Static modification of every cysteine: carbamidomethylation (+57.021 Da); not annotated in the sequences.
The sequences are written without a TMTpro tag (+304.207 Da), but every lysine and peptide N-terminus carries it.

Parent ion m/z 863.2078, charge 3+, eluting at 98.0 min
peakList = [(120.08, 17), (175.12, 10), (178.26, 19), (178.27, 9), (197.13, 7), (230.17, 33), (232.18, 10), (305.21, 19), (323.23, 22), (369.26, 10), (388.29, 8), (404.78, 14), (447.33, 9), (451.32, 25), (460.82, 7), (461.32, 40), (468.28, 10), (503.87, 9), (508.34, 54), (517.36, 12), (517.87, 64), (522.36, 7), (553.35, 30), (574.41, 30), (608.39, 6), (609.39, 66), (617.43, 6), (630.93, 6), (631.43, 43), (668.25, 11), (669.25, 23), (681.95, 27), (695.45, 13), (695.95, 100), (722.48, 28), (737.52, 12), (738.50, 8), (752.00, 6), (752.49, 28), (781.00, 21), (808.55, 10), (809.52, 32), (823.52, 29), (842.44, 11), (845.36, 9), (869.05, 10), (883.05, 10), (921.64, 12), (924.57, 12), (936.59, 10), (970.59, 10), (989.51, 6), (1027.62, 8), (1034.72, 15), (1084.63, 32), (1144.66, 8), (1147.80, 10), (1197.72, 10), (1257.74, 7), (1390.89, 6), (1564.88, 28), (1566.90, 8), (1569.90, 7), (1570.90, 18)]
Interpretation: KALLLNELGGFTLTGK
Match confidence: very strong
Competing matches: none
PTMs: only the fixed ones; Formula: C101[13C]21H206N22[15N]6O31; Monoisotopic mass: 2586.5930 Da; Intensity explained: 64%; Backbone bonds with an ion: 15 of 15; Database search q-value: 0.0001; Species: Mus musculus; Measured neutral mass: 2586.602 Da
Peak annotations: 120.08 immonium F, 305.21 tag ion, 369.26 b(1)++, 404.78 b(2)++, 451.32 y(1), 461.32 b(3)++, 508.34 y(2), 517.87 b(4)++, 574.41 b(5)++, 609.39 y(3), 631.43 b(6)++, 695.95 b(7)++, 722.48 y(4), 737.52 b(1), 752.49 b(8)++, 781.00 b(9)++, 808.55 b(2), 809.52 b(10)++, 823.52 y(5), 883.05 b(11)++, 921.64 b(3), 924.57 b(12)-H2O++, 970.59 y(6), 1027.62 y(7), 1034.72 b(4), 1084.63 y(8), 1147.80 b(5), 1197.72 y(9), 1390.89 b(7)

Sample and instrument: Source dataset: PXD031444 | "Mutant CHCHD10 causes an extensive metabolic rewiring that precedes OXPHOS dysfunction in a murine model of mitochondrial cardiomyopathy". Source organism: Mus musculus. The sample: material: heart. The enzyme used for digestion was trypsin. The measurements used Orbitrap Fusion Lumos as the mass spectrometer and HCD for fragmentation.